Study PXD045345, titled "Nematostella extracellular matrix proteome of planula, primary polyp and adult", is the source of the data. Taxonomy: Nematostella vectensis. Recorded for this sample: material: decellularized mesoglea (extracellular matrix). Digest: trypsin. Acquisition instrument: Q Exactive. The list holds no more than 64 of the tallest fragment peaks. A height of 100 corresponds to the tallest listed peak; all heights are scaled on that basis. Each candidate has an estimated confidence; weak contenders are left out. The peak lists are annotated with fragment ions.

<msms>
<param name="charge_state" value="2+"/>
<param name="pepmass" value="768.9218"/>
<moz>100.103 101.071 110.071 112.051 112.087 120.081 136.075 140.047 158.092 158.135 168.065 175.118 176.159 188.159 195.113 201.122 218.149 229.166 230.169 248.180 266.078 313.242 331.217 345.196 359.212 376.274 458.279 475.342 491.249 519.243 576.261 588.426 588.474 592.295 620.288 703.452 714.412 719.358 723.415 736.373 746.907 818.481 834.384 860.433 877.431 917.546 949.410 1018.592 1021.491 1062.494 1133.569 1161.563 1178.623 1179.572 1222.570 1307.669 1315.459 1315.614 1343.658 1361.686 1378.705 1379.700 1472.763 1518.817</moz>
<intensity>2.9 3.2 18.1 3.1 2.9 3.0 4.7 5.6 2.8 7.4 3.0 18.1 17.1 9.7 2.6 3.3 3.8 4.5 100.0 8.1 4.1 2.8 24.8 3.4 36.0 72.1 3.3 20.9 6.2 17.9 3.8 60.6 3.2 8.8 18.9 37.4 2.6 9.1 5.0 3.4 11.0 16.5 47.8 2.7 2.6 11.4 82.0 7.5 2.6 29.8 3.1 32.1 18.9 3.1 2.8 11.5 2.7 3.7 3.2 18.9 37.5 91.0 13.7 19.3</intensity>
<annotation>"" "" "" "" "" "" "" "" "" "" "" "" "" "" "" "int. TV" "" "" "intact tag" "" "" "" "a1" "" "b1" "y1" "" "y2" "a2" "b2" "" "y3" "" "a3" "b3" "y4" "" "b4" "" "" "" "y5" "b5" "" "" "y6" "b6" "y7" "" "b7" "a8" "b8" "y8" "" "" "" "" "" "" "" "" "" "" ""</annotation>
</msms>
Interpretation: [TMT6plex]-EC[Carbamidomethyl]TVDDLVK[TMT6plex]
Assignment confidence: 0.99
Chemical formula: C60[13C]8H115N13[15N]2O22S
Calculated monoisotopic mass: 1535.8271 Da
Error: +1.3 ppm
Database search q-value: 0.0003
Measured neutral mass: 1535.829 Da
Residues the ladder does not order: none